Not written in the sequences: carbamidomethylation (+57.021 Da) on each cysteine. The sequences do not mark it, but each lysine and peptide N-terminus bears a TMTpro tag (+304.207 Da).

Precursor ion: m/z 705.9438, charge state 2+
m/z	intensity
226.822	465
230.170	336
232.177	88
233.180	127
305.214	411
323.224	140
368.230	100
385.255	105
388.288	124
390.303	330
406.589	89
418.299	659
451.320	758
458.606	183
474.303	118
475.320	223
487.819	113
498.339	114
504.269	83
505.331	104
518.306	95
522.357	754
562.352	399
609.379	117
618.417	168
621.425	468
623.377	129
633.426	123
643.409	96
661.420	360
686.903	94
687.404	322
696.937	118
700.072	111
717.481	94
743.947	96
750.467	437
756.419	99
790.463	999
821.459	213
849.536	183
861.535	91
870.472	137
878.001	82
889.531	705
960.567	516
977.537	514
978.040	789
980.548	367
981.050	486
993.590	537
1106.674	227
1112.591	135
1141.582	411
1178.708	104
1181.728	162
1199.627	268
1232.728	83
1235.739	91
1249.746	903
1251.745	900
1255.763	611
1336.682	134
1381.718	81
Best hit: LGSVEVAK
Conf.: almost certain, 99%
Mods: only the fixed ones
Elemental formula: C51[13C]14H113N11[15N]4O18
Theoretical neutral mass: 1409.8739 Da
Precursor error: -0.6 ppm
Intensity explained: 45%
Backbone bonds with an ion: 7 of 7
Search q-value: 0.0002
Organism: Bdellovibrio bacteriovorus
Observed mass: 1409.873 Da
Stretches of unproven order: none
Identified fragments:
m/z 451.320: y1
m/z 522.357: y2
m/z 621.425: y3
m/z 750.467: y4
m/z 849.536: y5
m/z 993.590: y7
m/z 418.299: b1
m/z 475.320: b2
m/z 562.352: b3
m/z 661.420: b4
m/z 790.463: b5
m/z 889.531: b6
m/z 960.567: b7
m/z 505.331: y2-17
m/z 643.409: b4-18
m/z 390.303: a1
m/z 633.426: a4
m/z 861.535: a6
m/z 696.937: prec-18^2+
m/z 305.214: cleaved tag

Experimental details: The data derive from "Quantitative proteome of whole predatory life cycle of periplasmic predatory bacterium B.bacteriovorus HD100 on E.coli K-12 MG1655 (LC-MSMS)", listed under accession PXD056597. Taxon: Bdellovibrio bacteriovorus HD100. Experimental condition: strain: HD100 and K-12 MG1655; material: cell pellet; genotype: wild type; medium: Ca/HEPES buffer. The protease here was trypsin. Instrument | Orbitrap Fusion Lumos.